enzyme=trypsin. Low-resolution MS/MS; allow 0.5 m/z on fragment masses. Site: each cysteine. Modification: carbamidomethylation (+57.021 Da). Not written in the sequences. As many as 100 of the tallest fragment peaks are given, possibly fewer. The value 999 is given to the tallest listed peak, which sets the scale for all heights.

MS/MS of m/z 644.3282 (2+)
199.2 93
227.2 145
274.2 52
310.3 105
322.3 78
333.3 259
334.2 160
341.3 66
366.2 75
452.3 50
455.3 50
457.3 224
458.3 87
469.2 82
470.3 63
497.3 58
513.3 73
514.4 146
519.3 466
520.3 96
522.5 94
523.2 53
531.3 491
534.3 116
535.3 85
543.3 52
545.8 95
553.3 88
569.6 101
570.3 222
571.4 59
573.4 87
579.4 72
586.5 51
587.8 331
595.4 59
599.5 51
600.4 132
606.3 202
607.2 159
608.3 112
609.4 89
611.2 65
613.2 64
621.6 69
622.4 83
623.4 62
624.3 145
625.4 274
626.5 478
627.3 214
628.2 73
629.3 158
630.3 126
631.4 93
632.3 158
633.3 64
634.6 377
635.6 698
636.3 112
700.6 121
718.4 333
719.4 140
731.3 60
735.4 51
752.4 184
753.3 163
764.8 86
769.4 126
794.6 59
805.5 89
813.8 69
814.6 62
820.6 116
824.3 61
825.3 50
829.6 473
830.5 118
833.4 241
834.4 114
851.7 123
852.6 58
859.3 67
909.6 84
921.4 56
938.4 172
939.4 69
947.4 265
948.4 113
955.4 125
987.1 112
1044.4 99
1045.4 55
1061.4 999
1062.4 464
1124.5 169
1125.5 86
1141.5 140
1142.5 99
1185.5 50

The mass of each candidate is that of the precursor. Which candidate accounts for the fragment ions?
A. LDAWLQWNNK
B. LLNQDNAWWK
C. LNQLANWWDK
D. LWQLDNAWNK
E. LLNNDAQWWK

The answer is E, LLNNDAQWWK.

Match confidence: near certain
Matched peaks:
ion	m/z
a2	199.2
b2	227.2
y2	333.3
b3	341.3
b4	455.3
y3	519.3
y3+i	520.3
y8^2	531.3
b5-NH3	553.3
b5	570.3
b5+i	571.4
y9^2	587.8
b6-NH3	624.3
y4-H2O	629.3
precursor-H2O^2	635.6
y5	718.4
y5+i	719.4
b7-NH3	752.4
b7	769.4
y6	833.4
y6+i	834.4
b8-NH3	938.4
b8-NH3+i	939.4
y7	947.4
y7+i	948.4
b8	955.4
y8	1061.4
y8+i	1062.4
b9-NH3	1124.5
b9-NH3+i	1125.5
b9	1141.5
b9+i	1142.5